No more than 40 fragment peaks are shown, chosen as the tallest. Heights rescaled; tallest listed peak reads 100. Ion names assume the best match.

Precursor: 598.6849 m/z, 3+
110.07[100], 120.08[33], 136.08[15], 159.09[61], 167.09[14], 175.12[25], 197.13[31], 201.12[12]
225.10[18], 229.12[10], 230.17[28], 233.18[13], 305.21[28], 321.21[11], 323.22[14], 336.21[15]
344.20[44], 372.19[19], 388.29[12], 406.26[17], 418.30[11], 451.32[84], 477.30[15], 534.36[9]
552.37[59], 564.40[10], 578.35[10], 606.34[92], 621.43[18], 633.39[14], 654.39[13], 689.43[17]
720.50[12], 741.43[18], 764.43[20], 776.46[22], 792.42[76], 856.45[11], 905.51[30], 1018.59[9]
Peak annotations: 451.32 -> y1 +K[TMTpro] | 552.37 -> y2 +T | 689.43 -> y3 +H | 776.46 -> y4 +S | 406.26 -> b1 +[TMTpro]-T | 477.30 -> b2 +A | 606.34 -> b3 +E | 792.42 -> b4 +W | 905.51 -> b5 +L | 1018.59 -> b6 +L | 534.36 -> y2-H2O | 336.21 -> y3-H2O++ | 578.35 -> a3 | 764.43 -> a4 | 201.12 -> LS internal | 225.10 -> SH internal | 110.07 -> imm(H) | 159.09 -> imm(W) | 305.21 -> cleaved tag
Best candidate: [TMTpro]-TAEWLLSHTK[TMTpro]
Probability: 99%
Other possibilities: nothing close
Mods: a TMTpro tag on the N-terminus and a TMTpro tag on K10 | Error: -0.2 ppm | Intensity explained: 65% | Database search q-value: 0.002 | Protein: Purine nucleoside phosphorylase (PNP, P00491) | Protein positions: 13-22 | Protein's organism: Homo sapiens | Residues the ladder does not order: none

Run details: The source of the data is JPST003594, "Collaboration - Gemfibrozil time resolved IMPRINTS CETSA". The sample originates from Homo sapiens. Sample details: strain: PC3; fraction: 17. Enzyme used for proteolysis: trypsin. Instrument: Q Exactive (fragmentation by HCD).